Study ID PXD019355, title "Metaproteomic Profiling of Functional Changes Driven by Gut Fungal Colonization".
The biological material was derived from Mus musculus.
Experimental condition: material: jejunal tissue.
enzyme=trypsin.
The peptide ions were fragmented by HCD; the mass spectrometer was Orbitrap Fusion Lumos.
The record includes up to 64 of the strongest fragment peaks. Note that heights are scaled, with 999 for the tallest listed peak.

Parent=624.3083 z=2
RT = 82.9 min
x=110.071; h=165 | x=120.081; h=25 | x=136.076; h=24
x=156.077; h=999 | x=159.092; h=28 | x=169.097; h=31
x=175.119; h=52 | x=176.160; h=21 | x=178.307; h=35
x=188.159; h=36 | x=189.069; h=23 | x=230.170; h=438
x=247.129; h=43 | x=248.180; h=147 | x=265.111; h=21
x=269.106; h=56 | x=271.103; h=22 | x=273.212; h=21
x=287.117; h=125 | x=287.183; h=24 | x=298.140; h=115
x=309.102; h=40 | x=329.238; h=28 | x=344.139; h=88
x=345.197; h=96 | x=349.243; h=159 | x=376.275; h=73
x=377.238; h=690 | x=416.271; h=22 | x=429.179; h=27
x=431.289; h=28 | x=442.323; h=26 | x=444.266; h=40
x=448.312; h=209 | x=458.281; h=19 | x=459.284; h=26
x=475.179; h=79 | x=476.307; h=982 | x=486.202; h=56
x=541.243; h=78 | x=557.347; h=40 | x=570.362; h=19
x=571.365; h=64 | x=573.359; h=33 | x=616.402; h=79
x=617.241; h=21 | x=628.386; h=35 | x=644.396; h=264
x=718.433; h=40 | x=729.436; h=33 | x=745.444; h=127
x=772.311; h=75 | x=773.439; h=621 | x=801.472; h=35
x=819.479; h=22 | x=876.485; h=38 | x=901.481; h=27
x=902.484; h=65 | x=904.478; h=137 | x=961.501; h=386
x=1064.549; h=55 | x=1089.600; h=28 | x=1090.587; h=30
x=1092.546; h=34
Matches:
1) (tmt)-FVPAEMGMH | secure
Precursor error: -1.7 ppm
Explained intensity: 82%
Cleavages seen: 8 of 8
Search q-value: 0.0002
Protein match: Filamin-A (Flna, Q8BTM8)
Organism: Mus musculus
Precursor neutral mass: 1246.602 Da
Ions assigned: 156.077 [y1 +H], 287.117 [y2 +M], 344.139 [y3 +G], 475.179 [y4 +M], 772.311 [y7 +PAE], 377.238 [b1 +(tmt)-F], 476.307 [b2 +V], 573.359 [b3 +P], 644.396 [b4 +A], 773.439 [b5 +E], 904.478 [b6 +M], 961.501 [b7 +G], 1092.546 [b8 +M], 269.106 [y2-H2O], 349.243 [a1], 448.312 [a2], 616.402 [a4], 745.444 [a5], 876.485 [a6], 1064.549 [a8], 169.097 [int(PA)], 189.069 [int(MG)], 298.140 [int(PAE)], 429.179 [int(PAEM)], 486.202 [int(PAEMG)], 617.241 [int(PAEMGM)], 110.071 [H immonium], 120.081 [F immonium], 230.170 [tag ion]